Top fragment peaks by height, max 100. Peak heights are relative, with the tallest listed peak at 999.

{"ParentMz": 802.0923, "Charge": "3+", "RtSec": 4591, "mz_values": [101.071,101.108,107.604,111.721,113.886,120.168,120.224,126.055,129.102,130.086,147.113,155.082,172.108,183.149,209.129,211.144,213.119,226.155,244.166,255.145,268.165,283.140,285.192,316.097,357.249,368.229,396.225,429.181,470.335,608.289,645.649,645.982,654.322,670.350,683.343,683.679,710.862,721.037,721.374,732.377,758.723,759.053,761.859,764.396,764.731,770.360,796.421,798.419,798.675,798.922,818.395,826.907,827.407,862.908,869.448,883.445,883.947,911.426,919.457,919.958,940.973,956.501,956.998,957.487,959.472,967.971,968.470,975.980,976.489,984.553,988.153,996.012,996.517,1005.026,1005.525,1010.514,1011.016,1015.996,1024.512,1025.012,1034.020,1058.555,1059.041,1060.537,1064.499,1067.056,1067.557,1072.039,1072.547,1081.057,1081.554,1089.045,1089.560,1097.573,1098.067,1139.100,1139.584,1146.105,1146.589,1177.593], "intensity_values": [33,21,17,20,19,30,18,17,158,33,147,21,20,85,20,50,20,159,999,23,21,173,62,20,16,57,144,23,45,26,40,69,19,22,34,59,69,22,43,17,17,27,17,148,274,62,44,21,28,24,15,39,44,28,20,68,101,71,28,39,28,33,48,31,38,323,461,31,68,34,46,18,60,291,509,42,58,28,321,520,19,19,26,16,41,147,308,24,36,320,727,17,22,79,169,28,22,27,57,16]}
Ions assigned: y2 244.166 | b20²⁺ 13C 1081.554 | b19²⁺ 13C 1025.012 | y18²⁺ 13C 1005.525 | b18²⁺ 13C 968.470 | b18²⁺ 967.971 | b19²⁺ 1024.512 | b20²⁺ 1081.057 | y18²⁺ 1005.026 | y21³⁺ 13C 764.731 | internal-PGQ 283.140 | y20²⁺ 13C 1098.067 | y2-H2O 226.155 | y1-H2O 129.102 | y21³⁺ 764.396 | y1 147.113 | b4 396.225 | a2 183.149 | y20²⁺ 1097.573 | b14²⁺ 710.862 | y18-NH3²⁺ 996.517 | a4 368.229 | b2 211.144 | y17²⁺ 13C 956.998 | y4 470.335 | prec-NH3³⁺ 796.421 | b20-NH3²⁺ 1072.547 | y8 984.553 | y17²⁺ 956.501 | y1-NH3 130.086 | immonium Q 101.071 | b19-NH3²⁺ 1015.996 | b20-H2O²⁺ 1072.039 | immonium K 101.108 | b3 268.165 | internal-PG 155.082 | y18-H2O²⁺ 996.012 | y20-NH3²⁺ 1089.045 | y3 357.249 | y19-NH3²⁺ 1060.537
Proposed peptide: LPGQPPASMGRGRDWNVDLIPK
ID confidence: 0.90
Modifications: none
Calculated mass: 2403.2481 Da
Explained intensity: 74%
Backbone bonds with an ion: 10 of 21
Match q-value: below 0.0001
Protein: Rab GDP dissociation inhibitor beta (Gdi2, Q61598)
Species: Mus musculus
Measured neutral mass: 2403.255 Da

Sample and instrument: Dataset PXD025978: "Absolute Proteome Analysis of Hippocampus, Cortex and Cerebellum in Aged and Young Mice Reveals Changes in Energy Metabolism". Species: Mus musculus. Recorded for this sample: strain: C57BL/10J; extract: SDS lysate, MED FASP LysC and trypsin digest. The protein sample was treated with trypsin for digestion. The mass spectrometer used was Q Exactive HF, with HCD as the fragmentation method.